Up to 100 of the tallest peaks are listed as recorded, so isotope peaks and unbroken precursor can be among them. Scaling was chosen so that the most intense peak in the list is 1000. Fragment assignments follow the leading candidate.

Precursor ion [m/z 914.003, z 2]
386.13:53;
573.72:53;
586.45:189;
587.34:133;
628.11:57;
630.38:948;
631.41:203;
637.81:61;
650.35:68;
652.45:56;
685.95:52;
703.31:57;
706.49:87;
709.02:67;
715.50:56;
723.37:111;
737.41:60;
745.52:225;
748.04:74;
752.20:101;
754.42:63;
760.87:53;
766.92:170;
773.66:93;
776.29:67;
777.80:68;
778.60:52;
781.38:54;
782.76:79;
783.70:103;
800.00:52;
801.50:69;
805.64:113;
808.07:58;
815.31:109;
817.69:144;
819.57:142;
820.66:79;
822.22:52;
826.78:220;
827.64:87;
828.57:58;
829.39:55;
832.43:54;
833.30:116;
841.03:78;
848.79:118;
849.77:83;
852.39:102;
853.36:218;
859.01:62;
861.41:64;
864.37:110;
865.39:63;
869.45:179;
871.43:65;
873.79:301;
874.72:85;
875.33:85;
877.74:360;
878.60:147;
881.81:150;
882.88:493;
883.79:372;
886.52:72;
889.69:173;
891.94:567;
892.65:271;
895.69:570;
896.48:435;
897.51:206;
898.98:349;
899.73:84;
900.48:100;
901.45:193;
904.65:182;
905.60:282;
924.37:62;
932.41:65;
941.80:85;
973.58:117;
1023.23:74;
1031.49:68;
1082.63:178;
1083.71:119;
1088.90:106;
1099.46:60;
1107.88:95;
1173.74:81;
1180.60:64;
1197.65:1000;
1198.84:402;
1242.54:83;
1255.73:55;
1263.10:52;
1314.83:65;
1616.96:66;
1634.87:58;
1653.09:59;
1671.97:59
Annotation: 630.38 [y6], 745.52 [y7 +D], 973.58 [y9 +VE], 1173.74 [y11 +SI], 808.07 [y15(2+)], 1082.63 [b10], 1197.65 [b11 +D], 1653.09 [b16], 1255.73 [y12-17], 723.37 [b7-18], 1180.60 [b11-17], 1634.87 [b16-18], 631.41 [y6 iso1], 1083.71 [b10 iso1], 1198.84 [b11 iso1]
Likeliest peptide: IVGERVSIVEDTPGVTR
ID confidence: very high
Formula: C78H135N23O27
Bonds covered: 6 of 16
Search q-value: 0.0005
Protein match: GTPase Der (der, P64059)
Protein positions: 23-39
Taxon: Staphylococcus aureus
Order not shown by the fragments: I1-V2, G3-V6, S7-I8, V9-E10, T12-T16

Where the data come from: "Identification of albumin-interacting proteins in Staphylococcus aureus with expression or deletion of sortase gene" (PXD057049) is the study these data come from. Sample source (organism): Staphylococcus aureus. Digested with trypsin. Spectra were recorded on LTQ Orbitrap Elite using CID fragmentation. Fragment m/z values are accurate only to about 0.5.